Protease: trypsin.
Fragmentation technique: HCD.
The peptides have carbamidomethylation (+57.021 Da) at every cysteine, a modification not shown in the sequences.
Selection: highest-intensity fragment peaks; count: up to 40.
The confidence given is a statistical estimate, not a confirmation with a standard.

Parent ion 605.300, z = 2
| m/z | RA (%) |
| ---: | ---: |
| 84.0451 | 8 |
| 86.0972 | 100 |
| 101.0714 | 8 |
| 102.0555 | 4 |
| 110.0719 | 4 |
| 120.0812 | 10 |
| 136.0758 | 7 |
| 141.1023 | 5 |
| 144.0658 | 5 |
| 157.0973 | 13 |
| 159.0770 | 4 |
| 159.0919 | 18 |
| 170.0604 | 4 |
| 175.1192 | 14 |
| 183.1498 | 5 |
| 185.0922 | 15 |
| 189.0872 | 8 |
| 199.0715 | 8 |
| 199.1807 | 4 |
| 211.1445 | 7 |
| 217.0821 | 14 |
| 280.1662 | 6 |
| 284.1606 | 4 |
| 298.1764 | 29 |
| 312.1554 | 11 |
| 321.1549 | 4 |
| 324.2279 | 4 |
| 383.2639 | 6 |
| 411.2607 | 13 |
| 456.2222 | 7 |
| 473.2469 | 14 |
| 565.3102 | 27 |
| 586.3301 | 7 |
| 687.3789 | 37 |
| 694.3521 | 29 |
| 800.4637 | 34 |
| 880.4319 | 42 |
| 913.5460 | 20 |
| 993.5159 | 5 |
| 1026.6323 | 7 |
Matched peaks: y1 (175.12), y5 (565.31), y6 (694.35), y7 (880.43), y8 (993.52), b2 (217.08), y2-17 (321.15), b2-18 (199.07), b3-18 (312.16), a2 (189.09), imm. E-18 (84.05), imm. L/I (86.10), imm. E (102.06), imm. Y (136.08), imm. W (159.09)
Possible sequences:
1. DTIWEGGLYR - 0.99
Molecular formula: C55H80N14O17 | Intensity explained: 53% | Bond coverage: 5 of 9 | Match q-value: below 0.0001
Likely also present: SPLLITLPNSR, 2+, precursor 605.86. Ions: b2 (185.09), b3 (298.18), b4 (411.26), y4 (473.25), y5 (586.33), y6 (687.38), y7 (800.46), y8 (913.55), y9 (1026.63)